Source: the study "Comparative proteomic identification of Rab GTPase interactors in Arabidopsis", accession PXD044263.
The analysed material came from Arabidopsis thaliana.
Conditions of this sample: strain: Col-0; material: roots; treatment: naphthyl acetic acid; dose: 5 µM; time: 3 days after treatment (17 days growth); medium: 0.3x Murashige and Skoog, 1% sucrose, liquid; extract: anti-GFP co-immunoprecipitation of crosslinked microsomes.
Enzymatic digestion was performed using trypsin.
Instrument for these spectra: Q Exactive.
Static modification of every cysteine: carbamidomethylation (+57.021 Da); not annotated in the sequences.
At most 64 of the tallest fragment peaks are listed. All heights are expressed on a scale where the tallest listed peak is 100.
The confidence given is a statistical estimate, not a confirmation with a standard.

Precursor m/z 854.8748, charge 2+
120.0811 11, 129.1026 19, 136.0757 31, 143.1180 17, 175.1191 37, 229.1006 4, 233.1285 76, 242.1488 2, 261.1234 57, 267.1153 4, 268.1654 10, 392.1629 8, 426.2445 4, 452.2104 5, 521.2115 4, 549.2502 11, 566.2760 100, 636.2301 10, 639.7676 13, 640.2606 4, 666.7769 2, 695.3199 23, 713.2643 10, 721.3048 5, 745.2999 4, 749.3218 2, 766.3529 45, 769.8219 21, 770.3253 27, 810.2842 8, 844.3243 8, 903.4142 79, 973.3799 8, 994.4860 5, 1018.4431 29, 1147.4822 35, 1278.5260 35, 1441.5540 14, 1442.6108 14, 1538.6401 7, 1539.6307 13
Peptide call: GLPYMEDHAEPYMR
Probability correct: 99%
Mods: none
Molecular formula: C75H109N19O23S2
Theoretical neutral mass: 1707.7385 Da
Precursor mass error: -2.0 ppm
Explained intensity: 85%
Bond coverage: 10 of 13
Residues whose order the peaks leave open: G1-L2, P11-M13
Annotated peaks: 136.08 = imm(Y) | 143.12 = a2+ | 175.12 = y1+ | 233.13 = int. PY-CO | 261.12 = int. PY | 268.17 = b3+ | 392.16 = int. PYM | 452.21 = y7++ | 549.25 = y4-NH3+ | 566.28 = y4+ | 636.23 = int. PYMED | 639.77 = y10++ | 695.32 = y5+ | 721.30 = y11++ | 749.32 = y6-NH3+ | 766.35 = y6+ | 769.82 = y12++ | 770.33 = y12++ isotope | 903.41 = y7+ | 1018.44 = y8+ | 1147.48 = y9+ | 1278.53 = y10+ | 1538.64 = y12+ | 1539.63 = y12+ isotope